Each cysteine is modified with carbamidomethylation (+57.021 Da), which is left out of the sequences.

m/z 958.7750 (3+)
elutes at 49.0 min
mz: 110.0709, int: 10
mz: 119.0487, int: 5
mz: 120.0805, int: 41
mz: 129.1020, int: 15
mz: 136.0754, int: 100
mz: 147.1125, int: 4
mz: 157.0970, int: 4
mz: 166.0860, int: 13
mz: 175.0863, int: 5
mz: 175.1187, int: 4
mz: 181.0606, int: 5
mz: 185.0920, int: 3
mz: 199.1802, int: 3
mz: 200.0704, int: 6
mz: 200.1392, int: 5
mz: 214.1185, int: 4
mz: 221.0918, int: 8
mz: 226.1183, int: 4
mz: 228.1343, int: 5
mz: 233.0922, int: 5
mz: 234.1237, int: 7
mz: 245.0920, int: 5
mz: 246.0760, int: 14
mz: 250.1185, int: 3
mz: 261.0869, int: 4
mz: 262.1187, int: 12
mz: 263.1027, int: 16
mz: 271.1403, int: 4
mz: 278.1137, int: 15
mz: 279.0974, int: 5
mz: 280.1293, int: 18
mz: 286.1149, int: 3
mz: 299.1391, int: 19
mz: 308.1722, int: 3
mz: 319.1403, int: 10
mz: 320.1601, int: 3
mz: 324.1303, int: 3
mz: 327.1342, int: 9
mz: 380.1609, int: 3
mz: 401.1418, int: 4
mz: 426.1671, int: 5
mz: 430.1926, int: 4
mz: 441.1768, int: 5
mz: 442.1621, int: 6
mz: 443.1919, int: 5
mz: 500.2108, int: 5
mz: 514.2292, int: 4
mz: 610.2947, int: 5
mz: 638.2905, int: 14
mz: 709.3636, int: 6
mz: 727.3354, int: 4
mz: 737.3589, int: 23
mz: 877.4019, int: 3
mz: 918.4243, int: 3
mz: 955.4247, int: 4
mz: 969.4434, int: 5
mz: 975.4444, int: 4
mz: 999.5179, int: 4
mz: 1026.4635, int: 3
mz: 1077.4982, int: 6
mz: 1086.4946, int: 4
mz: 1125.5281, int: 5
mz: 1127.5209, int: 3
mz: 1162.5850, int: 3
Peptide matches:
  ADKDAHVW[Dioxidation]GVNLDGNNINFGVYYNF - 40%
  another sequence or form - 60%
Observed mass: 2873.303 Da
Annotation:
166.0860 → y1
280.1293 → y2
443.1919 → y3
430.1926 → b4
638.2905 → b6
737.3589 → b7
955.4247 → b8
727.3354 → b13++
262.1187 → y2-H2O
263.1027 → y2-NH3
426.1671 → y3-NH3
610.2947 → a6
709.3636 → a7
129.1020 → GV-CO internal
157.0970 → GV internal
200.1392 → NL-CO internal
214.1185 → VN internal
228.1343 → NL internal
250.1185 → YN-CO internal
271.1403 → GVN internal
278.1137 → YN internal
286.1149 → GNN internal
299.1391 → YY-CO internal
308.1722 → AHV internal
319.1403 → NFG internal
320.1601 → GVY internal
324.1303 → DAH internal
327.1342 → YY internal
401.1418 → DGNN internal
441.1768 → YYN internal
110.0709 → Imm-H
120.0805 → Imm-F
136.0754 → Imm-Y

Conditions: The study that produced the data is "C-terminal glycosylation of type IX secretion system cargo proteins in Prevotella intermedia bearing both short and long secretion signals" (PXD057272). Taxonomy: Prevotella intermedia ATCC 25611 = DSM 20706. Digestion enzyme: trypsin. MS instrument: Orbitrap Fusion Lumos.